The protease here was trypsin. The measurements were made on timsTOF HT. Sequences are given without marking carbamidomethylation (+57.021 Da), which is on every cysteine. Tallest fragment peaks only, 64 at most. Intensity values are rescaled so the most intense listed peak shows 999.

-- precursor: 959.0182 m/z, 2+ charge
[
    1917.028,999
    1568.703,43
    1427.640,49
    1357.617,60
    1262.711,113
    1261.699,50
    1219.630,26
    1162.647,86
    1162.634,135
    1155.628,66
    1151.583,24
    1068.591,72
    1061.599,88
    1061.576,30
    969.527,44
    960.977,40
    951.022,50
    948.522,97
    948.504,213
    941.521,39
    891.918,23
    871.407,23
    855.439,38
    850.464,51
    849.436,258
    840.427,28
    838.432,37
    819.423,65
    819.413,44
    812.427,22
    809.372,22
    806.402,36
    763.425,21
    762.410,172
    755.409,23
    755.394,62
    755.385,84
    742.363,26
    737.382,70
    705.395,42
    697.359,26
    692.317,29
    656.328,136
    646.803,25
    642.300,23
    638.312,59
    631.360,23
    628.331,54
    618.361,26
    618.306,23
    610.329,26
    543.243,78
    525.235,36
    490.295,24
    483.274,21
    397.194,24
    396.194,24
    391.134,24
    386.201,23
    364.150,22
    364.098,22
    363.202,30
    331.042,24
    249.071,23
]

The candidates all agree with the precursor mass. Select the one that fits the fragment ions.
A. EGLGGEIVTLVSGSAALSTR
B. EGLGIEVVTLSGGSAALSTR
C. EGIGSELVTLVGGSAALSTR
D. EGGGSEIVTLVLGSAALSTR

The answer is A. Looking at matched b and y ions, we get 16 for A, 7 for B, 6 for C and 5 for D.

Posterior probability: 99%
Matched peaks:
m/z 363.202: y3
m/z 396.194: b5-H2O
m/z 525.235: b6-H2O
m/z 543.243: b6
m/z 618.361: y6
m/z 628.331: a7
m/z 631.360: y13²⁺
m/z 638.312: b7-H2O
m/z 656.328: b7
m/z 705.395: y7
m/z 737.382: b8-H2O
m/z 755.394: b8
m/z 762.410: y8
m/z 838.432: b9-H2O
m/z 849.436: y9
m/z 948.504: y10
m/z 969.527: b10
m/z 1061.599: y11
m/z 1068.591: b11
m/z 1155.628: b12
m/z 1162.647: y12
m/z 1261.699: y13
m/z 1917.028: precursor